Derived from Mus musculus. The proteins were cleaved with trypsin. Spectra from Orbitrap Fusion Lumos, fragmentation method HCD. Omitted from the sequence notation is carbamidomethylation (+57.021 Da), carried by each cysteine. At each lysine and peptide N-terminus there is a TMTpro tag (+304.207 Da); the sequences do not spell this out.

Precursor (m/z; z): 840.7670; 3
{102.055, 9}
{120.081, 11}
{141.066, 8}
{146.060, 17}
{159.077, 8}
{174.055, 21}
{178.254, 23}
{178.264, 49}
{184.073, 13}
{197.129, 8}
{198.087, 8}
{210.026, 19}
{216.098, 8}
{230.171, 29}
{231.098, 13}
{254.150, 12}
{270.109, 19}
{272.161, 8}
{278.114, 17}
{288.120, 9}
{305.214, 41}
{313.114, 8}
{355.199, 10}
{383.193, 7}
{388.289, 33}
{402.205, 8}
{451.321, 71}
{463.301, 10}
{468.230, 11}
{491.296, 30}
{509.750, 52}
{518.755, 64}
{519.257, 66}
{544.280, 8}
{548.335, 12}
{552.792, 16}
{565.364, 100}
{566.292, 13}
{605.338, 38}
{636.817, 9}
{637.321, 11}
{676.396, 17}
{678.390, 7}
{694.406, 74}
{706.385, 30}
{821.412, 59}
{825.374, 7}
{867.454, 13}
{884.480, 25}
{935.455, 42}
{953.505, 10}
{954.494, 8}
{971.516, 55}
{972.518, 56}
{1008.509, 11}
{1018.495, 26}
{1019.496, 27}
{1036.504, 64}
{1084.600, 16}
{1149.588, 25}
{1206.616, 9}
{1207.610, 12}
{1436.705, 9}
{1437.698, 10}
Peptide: WNTDNTLGTEISW(kyn)ENK
Probability correct: 90%
Chemical formula: C98[13C]14H172N24[15N]4O37 | Matched intensity: 67% | Bond coverage: 14 of 15 | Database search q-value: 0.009 | Precursor neutral mass: 2519.279 Da | Residues whose order the peaks leave open: T9-E10
Marked peaks:
imm(E) 102.055
internal-GT-H2O 141.066
internal-GT 159.077
internal-NT-H2O 198.087
internal-NT 216.098
internal-TE 231.098
internal-TLG-H2O 254.150
internal-GTE-H2O 270.109
internal-TLG 272.161
internal-SW(kyn) 278.114
internal-GTE 288.120
intact tag 305.214
y1 451.321
a1 463.301
b1 491.296
y2-NH3 548.335
y2 565.364
b2 605.338
y3-H2O 676.396
a3 678.390
y3 694.406
b3 706.385
b4 821.412
y4-NH3 867.454
y4 884.480
b5 935.455
y5-H2O 953.505
y5-NH3 954.494
y5 971.516
y5 M+1 972.518
a6 1008.509
b6-H2O 1018.495
b6-H2O M+1 1019.496
b6 1036.504
y6 1084.600
b7 1149.588
b8 1206.616
b8 M+1 1207.610
b10 1436.705
b10 M+1 1437.698